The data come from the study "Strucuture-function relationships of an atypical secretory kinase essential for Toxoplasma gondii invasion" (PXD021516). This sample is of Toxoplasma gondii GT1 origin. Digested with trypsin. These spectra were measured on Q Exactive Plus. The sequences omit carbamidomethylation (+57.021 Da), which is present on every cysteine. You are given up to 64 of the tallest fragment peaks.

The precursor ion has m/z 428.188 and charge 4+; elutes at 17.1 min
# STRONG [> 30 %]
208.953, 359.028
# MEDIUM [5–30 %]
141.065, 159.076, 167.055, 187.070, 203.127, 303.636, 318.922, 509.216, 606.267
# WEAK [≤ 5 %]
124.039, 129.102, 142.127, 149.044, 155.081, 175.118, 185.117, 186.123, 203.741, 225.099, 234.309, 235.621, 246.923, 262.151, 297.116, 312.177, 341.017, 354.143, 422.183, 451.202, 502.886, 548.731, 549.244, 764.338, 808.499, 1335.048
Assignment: GEQADIHTDHPSCSR
Chance of being right: 99%
Formula: C67H104N24O27S
Bond coverage: 7 of 14
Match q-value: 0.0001
Protein match: PPIC-type PPIASE domain-containing protein (TGGT1_228040, S7W5V7)
Residues whose order the peaks leave open: G1-E2, Q3-I6, H7-H10
Fragment assignments: 303.636 y5 2+ | 159.076 a2 | 606.267 y5 | 509.216 y4 | 187.070 b2 | 175.118 y1 | 548.731 y9 2+ | 354.143 internal-HTD | 422.183 y3 | 262.151 y2 | 297.116 b3-H2O